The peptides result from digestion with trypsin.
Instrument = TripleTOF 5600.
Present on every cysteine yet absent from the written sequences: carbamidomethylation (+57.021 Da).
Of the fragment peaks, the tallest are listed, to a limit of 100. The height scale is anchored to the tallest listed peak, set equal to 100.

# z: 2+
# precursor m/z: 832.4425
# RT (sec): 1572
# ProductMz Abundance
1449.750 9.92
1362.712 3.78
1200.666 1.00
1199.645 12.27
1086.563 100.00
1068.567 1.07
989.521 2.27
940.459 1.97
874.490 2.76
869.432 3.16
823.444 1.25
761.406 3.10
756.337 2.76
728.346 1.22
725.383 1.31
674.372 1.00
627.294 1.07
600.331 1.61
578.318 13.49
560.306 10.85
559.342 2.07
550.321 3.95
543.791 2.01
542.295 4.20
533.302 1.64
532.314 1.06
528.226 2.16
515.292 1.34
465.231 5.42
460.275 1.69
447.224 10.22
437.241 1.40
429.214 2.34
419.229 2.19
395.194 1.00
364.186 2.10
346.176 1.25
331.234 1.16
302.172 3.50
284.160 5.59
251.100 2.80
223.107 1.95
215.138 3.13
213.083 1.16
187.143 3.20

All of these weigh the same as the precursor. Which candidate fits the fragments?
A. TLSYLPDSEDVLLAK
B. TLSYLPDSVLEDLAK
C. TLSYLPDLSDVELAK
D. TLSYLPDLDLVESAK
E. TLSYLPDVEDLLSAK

Best fit: C
A count of matched b and y ions gives 14 for A, 14 for B, 18 for C, 15 for D and 13 for E.

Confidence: almost certain, 99%
Ion assignments:
| m/z | ion |
|---|---|
| 187.143 | a2 |
| 215.138 | b2 |
| 284.160 | b3-H2O |
| 302.172 | b3 |
| 331.234 | y3 |
| 346.176 | internal LSY-H2O |
| 364.186 | internal LSY |
| 437.241 | a4 |
| 447.224 | b4-H2O |
| 460.275 | y4 |
| 465.231 | b4 |
| 528.226 | internal PDLSD |
| 543.791 | y10++ |
| 550.321 | a5 |
| 559.342 | y5 |
| 560.306 | b5-H2O |
| 578.318 | b5 |
| 600.331 | y11++ |
| 627.294 | internal PDLSDV |
| 674.372 | y6 |
| 725.383 | y13++ |
| 761.406 | y7 |
| 823.444 | p-H2O++ |
| 874.490 | y8 |
| 989.521 | y9 |
| 1068.567 | y10-H2O |
| 1086.563 | y10 |
| 1199.645 | y11 |
| 1362.712 | y12 |
| 1449.750 | y13 |